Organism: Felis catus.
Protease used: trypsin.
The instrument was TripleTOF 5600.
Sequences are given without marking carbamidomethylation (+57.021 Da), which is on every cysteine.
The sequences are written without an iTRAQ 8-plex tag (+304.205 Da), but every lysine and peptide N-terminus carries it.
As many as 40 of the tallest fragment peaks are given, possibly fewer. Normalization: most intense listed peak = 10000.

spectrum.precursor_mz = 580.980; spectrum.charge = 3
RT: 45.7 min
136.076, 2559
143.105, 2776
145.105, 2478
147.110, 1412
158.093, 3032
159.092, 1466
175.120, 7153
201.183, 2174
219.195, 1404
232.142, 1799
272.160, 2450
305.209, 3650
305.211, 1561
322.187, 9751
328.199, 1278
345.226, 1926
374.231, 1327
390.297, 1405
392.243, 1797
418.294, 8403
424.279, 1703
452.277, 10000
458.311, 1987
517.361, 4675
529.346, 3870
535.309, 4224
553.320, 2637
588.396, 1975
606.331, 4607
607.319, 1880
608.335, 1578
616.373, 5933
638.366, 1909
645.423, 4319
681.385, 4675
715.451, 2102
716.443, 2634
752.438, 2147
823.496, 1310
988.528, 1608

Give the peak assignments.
{"175.120": "y1 +R", "322.187": "y2 +F", "607.319": "y5 +LGD", "418.294": "b1 +L", "517.361": "b2 +V", "588.396": "b3 +A", "645.423": "b4 +G", "158.093": "y1-NH3", "988.528": "b7-H2O", "390.297": "a1", "305.211": "whole tag"}

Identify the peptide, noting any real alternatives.
LVAGMTEQLGDFR - 0.99

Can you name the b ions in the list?
b1, b2, b3 and b4.

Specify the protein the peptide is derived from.
Laminin subunit beta 3 (LAMB3, A0ABI7W7U6), residues 1028 to 1040.

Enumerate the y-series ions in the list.
y1, y2 and y5.

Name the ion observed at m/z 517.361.
What appears at m/z 517.361 is b2, namely the first 2 residues (LV), charge 1+.